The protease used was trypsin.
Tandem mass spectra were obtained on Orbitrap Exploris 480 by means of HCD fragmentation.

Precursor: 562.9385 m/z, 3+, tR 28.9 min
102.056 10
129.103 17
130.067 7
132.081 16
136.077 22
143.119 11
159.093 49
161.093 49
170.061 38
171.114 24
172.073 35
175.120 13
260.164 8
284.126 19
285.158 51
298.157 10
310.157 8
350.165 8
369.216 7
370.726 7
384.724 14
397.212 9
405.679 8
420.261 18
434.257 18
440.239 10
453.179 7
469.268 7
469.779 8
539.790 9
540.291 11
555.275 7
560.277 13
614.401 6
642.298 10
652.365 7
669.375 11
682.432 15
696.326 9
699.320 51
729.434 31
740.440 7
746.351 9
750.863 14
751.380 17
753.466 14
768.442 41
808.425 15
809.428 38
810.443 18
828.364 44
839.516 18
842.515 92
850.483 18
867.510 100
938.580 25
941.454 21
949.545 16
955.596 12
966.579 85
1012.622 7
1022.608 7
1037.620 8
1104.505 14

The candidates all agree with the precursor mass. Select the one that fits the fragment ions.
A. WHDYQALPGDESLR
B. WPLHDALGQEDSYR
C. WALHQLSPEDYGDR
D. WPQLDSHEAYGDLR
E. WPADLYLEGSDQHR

E, peptide WPADLYLEGSDQHR.

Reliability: 99%
Ion assignments:
| m/z | ion |
|---|---|
| 175.120 | y1+ |
| 440.239 | y3+ |
| 642.298 | y5+ |
| 699.320 | y6+ |
| 350.165 | y6++ |
| 828.364 | y7+ |
| 941.454 | y8+ |
| 1104.505 | y9+ |
| 750.863 | y13++ |
| 746.351 | b6+ |
| 405.679 | y7-H2O++ |
| 284.126 | int PAD |
| 397.212 | int PADL |
| 560.277 | int PADLY |
| 102.056 | imm. E |
| 136.077 | imm. Y |
| 159.093 | imm. W |